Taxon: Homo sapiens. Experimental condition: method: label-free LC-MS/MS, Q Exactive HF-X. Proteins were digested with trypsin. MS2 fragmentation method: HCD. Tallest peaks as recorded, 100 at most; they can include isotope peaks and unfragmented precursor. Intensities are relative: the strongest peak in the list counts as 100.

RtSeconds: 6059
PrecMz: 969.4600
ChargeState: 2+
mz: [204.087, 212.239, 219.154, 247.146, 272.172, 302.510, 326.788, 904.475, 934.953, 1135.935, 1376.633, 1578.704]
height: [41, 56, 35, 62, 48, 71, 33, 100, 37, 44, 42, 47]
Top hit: VFLSDENDNPPQFYPR 0.90
PTMs: none | Monoisotopic mass: 1936.8955 Da | Precursor error: +5.1 ppm | Bond coverage: 5 of 15
Fragment annotation: [(219.154, "a2"), (247.146, "b2"), (272.172, "y2"), (904.475, "y7"), (1376.633, "y11"), (1578.704, "y13")]